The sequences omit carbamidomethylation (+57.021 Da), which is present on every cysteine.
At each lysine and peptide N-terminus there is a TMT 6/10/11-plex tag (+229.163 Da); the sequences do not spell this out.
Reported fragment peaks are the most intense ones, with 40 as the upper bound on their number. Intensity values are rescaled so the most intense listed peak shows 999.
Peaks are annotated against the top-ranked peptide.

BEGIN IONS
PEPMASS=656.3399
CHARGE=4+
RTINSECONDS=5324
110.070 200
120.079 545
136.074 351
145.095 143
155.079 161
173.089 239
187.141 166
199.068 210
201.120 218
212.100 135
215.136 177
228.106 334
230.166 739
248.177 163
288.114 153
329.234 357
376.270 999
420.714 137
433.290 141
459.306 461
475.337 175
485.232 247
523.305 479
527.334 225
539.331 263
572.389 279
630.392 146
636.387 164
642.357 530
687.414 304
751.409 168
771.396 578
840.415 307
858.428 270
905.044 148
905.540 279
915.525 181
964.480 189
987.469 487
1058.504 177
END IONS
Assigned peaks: {"y1 +K": 376.270, "y2 +M[Oxidation]": 523.305, "y3 +L": 636.387, "y4 +D": 751.409, "b1 +V": 329.234, "b3 +PT": 527.334, "b4 +D": 642.357, "b5 +E": 771.396, "b6 +S": 858.428, "b7 +E": 987.469, "b8 +A": 1058.504, "y2-64": 459.306, "y3-64": 572.389, "y4-64": 687.414, "y6-64": 915.525, "b6-18": 840.415, "internal AT-28": 145.095, "internal AT-18": 155.079, "internal AT": 173.089, "internal TL-28": 187.141, "internal TL": 215.136, "internal SEA": 288.114, "tag ion": 230.166}
Top hit: VPTDESEAQTLATADLDLM[Oxidation]K
Certainty: 0.90
Modifications: oxidation on M19 | Monoisotopic mass: 2621.3512 Da | Precursor error: -7.9 ppm | Intensity explained: 67% | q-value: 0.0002 | Protein: Anion exchange protein 2 (Slc4a2, P13808) | Neutral mass: 2621.330 Da | Residues the ladder does not order: P2-T3, Q9-L16

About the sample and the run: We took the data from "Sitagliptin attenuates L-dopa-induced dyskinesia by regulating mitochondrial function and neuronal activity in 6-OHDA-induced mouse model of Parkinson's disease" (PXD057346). This one is from Mus musculus. Sample details: run type: fraction series; material: striatum; mixed conditions: vehicle + L-dopa and sitagliptin + L-dopa; fraction: fraction 11. Enzyme used for proteolysis: trypsin. Fragment spectra were generated by HCD and measured on Orbitrap Exploris 240.